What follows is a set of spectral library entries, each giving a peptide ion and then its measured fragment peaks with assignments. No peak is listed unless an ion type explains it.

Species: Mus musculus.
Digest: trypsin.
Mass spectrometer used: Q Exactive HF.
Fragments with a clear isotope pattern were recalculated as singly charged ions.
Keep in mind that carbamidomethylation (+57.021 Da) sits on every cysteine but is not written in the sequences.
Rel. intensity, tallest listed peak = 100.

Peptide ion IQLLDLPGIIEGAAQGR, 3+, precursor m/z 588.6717
155.081 18 PG internal
175.117 9 y1+
232.139 14 y2+
242.149 25 b2+
268.164 18 LPG internal
342.201 13 LLD internal
355.232 15 b3+
431.235 18 y4+
470.258 8 QLLD internal
502.270 8 y5+
542.271 9 y6-NH3+
559.293 100 y6+
565.335 8 b5-H2O+
583.345 13 b5+
670.324 9 y7-H2O+
671.312 9 y7-NH3+
688.334 72 y7+
696.429 12 b6+
801.419 34 y8+
850.490 9 b8+
Probability correct: 0.99

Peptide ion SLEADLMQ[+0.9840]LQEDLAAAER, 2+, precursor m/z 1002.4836
173.128 65 a2+
175.119 36 y1+
201.123 47 b2+
215.138 8 LE-CO internal
243.134 12 LE internal
298.103 18 EAD-H2O internal
300.155 12 ADL internal
304.160 16 y2+
312.154 13 b3-H2O+
316.114 24 EAD internal
330.165 31 b3+
375.198 29 y3+
383.194 10 b4-H2O+
401.203 12 b4+
429.197 14 LEAD internal
446.234 28 y4+
498.218 38 b5-H2O+
516.227 20 b5+
517.274 33 y5+
611.303 15 b6-H2O+
630.357 68 y6+
742.345 11 b7-H2O+
745.381 39 y7+
874.424 49 y8+
984.469 16 b9-H2O+
985.459 27 b9-NH3+
1115.565 100 y10+
1226.601 31 y11-H2O+
1244.610 96 y11+
1375.651 97 y12+
1488.729 33 y13+
1603.758 19 y14+
Probability correct: 0.99